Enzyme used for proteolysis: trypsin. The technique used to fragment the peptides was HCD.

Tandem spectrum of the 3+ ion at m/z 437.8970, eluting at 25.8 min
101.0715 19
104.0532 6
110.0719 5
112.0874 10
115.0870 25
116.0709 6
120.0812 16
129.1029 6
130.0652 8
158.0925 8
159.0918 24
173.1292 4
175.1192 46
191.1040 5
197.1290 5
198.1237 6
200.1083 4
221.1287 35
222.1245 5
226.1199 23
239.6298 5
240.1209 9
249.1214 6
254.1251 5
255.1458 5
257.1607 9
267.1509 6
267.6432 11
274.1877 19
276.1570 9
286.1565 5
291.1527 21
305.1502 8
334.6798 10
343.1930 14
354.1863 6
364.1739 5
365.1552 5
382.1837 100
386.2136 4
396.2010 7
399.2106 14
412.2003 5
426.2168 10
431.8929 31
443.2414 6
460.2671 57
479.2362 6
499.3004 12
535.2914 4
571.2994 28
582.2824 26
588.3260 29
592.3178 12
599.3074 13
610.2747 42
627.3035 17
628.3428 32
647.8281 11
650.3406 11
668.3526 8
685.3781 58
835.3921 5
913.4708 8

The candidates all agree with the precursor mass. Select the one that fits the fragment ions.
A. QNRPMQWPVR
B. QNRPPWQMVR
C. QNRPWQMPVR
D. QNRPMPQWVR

Option D.

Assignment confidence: 0.99
Matched peaks: 175.1192 y1, 274.1877 y2, 460.2671 y3, 588.3260 y4, 685.3781 y5, 343.1930 y5²⁺, 913.4708 y7, 535.2914 y8²⁺, 592.3178 y9²⁺, 399.2106 b3, 200.1083 b3²⁺, 627.3035 b5, 158.0925 y1-NH3, 257.1607 y2-NH3, 443.2414 y3-NH3, 222.1245 y3-NH3²⁺, 571.2994 y4-NH3, 286.1565 y4-NH3²⁺, 668.3526 y5-NH3, 334.6798 y5-NH3²⁺, 382.1837 b3-NH3, 191.1040 b3-H2O²⁺, 479.2362 b4-NH3, 239.6298 b4-H2O²⁺, 240.1209 b4-NH3²⁺, 610.2747 b5-NH3, 305.1502 b5-H2O²⁺, 835.3921 b7-NH3, 101.0715 a1, 599.3074 a5, 431.8929 parent-H2O³⁺, 198.1237 int PQ-CO, 226.1199 int PQ, 412.2003 int PQW, 104.0532 M immonium, 112.0874 R-NH3 immonium, 159.0918 W immonium